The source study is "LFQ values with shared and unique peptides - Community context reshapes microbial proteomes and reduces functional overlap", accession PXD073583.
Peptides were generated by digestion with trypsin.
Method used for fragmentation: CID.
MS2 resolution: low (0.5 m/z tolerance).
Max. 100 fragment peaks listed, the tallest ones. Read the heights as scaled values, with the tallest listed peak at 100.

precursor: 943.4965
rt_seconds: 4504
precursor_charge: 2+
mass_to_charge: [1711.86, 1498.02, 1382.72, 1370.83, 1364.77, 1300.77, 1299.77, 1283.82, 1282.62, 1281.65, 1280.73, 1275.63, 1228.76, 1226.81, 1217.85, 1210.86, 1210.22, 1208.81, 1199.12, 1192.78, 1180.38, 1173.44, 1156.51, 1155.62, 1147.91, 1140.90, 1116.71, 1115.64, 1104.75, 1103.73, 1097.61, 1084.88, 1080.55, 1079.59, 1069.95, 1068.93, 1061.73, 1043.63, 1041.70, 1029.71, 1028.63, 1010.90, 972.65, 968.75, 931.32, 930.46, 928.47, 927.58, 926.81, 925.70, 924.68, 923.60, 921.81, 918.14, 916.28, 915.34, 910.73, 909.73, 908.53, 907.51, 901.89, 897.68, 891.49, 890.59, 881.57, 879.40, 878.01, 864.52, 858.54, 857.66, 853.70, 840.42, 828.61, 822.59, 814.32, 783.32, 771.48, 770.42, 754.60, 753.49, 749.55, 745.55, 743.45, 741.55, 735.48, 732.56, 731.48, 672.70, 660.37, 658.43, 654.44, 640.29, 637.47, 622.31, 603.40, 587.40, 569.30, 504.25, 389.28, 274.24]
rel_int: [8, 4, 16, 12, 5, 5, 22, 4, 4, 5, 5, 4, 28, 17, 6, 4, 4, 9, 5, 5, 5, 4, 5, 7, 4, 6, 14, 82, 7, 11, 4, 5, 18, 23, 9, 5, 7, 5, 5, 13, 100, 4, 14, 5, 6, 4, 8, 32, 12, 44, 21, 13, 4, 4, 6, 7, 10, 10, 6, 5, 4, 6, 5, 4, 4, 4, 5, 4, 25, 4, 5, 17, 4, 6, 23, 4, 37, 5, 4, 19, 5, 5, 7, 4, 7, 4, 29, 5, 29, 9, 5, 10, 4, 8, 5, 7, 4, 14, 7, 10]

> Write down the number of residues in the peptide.
Its length is 19 residues.

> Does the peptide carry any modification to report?
No modifications to list.

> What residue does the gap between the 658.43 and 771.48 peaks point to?
Gap: 113.05 | Match: leucine or isoleucine (L/I) | Residue mass: 113.08

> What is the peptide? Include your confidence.
DVSTLAALSSPIAGVDDVR
Match confidence: almost certain, 99%
Close rivals: n/a

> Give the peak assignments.
274.24 = y(2)+ or a(3)+; 389.28 = y(3)+; 504.25 = y(4)+; 569.30 = b(6)-H2O+; 587.40 = b(6)+; 603.40 = y(5)+; 640.29 = b(7)-H2O+; 658.43 = b(7)+; 660.37 = y(6)+; 731.48 = y(7)+; 732.56 = y(7)+ isotope; 743.45 = a(8)+; 753.49 = b(8)-H2O+; 754.60 = b(8)-H2O+ isotope; 771.48 = b(8)+; 840.42 = b(9)-H2O+; 858.54 = b(9)+; 923.60 = y(9)-H2O+; 927.58 = b(10)-H2O+; 928.47 = b(10)-H2O+ isotope; 1028.63 = y(10)+; 1029.71 = y(10)+ isotope; 1097.61 = y(11)-H2O+; 1115.64 = y(11)+; 1116.71 = y(11)+ isotope; 1155.62 = b(12)+; 1156.51 = b(12)+ isotope; 1208.81 = b(13)-H2O+; 1226.81 = b(13)+; 1228.76 = y(12)+; 1283.82 = b(14)+; 1299.77 = y(13)+; 1300.77 = y(13)+ isotope; 1364.77 = b(15)-H2O+; 1370.83 = y(14)+; 1382.72 = b(15)+; 1711.86 = b(18)+

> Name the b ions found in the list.
b6, b7, b8, b9, b12, b13, b14, b15 and b18.